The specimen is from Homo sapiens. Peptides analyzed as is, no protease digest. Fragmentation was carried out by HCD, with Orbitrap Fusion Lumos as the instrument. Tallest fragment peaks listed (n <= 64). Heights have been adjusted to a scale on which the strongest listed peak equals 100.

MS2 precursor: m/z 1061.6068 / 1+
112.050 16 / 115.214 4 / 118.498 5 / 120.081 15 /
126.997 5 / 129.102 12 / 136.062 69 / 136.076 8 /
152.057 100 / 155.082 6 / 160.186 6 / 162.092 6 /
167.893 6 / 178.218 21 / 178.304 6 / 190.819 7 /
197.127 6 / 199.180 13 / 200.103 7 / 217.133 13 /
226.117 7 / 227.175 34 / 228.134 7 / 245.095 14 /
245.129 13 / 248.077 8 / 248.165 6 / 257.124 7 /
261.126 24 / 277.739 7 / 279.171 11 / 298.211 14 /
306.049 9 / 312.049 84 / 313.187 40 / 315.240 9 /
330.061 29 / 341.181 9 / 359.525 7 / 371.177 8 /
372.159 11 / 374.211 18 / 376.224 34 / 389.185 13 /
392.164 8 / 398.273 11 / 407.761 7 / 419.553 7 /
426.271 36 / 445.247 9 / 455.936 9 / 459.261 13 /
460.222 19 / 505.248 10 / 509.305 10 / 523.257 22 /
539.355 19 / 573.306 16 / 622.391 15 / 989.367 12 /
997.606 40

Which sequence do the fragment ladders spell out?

The precursor at m/z 1061.6068, charge 1+, has a neutral mass of 1060.600 Da.

Stepping through the y ions from the C-terminus, beginning from water plus a proton (19.018):
y2 279.171: +260.153 = a mass that would fit F + L/I
y3 376.224: +97.053 = P
y4 523.257: +147.033 = M(+15.99)
Between the last y ion and the whole peptide (MH+): 538.35 = residues left unassigned

b series, N-terminal residue first, counted from a proton (1.007):
b2 227.175: +226.168 = possibly L/I + L/I
b3 298.211: +71.036 = A
b4 426.271: +128.060 = Q
b5 539.355: +113.084 = L/I

Result: [226.168]AQLM[Oxidation]P[260.153], incomplete where a mass is shown. Leu and Ile weigh the same, so both are written L.

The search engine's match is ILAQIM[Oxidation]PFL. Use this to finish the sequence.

Gap 226.168 -> IL (226.168)
Gap 260.153 -> FL (260.152)
Peptide mass: 1060.599 Da (calculated).

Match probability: 99%
Assigned peaks: immonium F at 120.081, a_2 at 199.180, b_2 at 227.175, y_2 at 279.171, b_3 at 298.211, y_3 at 376.224, a_4 at 398.273, b_4 at 426.271, y_4-64 at 459.261, y_4-18 at 505.248, y_4 at 523.257, b_5 at 539.355, b_6-64 at 622.391, precursor-64 at 997.606